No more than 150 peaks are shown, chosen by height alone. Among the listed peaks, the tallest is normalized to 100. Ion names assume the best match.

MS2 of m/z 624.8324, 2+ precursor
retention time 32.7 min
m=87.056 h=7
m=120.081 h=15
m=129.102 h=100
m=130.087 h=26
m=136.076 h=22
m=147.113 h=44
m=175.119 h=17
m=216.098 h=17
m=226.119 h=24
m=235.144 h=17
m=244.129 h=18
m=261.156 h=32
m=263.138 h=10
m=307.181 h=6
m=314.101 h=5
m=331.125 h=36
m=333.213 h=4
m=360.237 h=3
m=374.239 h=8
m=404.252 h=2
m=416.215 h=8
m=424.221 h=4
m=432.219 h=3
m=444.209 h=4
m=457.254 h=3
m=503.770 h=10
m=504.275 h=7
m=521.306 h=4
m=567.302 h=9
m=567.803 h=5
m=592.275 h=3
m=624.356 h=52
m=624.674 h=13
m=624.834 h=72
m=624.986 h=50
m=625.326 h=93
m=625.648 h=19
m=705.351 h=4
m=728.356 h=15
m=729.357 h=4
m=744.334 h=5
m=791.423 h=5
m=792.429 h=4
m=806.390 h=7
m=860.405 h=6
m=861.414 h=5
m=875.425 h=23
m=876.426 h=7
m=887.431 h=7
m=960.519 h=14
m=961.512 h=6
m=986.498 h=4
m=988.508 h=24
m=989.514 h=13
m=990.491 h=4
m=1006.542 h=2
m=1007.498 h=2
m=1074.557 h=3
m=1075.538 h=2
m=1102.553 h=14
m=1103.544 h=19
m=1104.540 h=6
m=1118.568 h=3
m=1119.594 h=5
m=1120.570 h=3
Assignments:
147.11,y1
261.16,y2
374.24,y3
521.31,y4
503.77,y8^2
728.36,b6
875.43,b7
988.51,b8
1102.55,b9
129.10,y1-H2O
130.09,y1-NH3
244.13,y2-NH3
960.52,a8
1074.56,a9
624.83,precursor^2
87.06,N immonium
120.08,F immonium
504.28,y8^2+i
729.36,b6+i
876.43,b7+i
989.51,b8+i
Candidate: IEERAEFLNK
Certainty: confident
Intensity explained: 47%
Bond coverage: 5 of 9
Protein match: Caldesmon 1 (Cald1, E9QA15)
Position in protein: 622-631
Organism: Mus musculus
Order not shown by the fragments: I1-E2, E3-E6

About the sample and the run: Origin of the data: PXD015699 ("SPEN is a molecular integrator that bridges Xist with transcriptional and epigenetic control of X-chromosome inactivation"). The sample originates from Mus musculus. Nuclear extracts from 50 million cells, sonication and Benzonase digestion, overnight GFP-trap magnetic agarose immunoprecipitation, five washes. Experimental condition: material: nuclear extract; extract: GFP-trap immunoprecipitate. The digest was prepared with trypsin. Spectra from Q Exactive HF-X, fragmentation method HCD.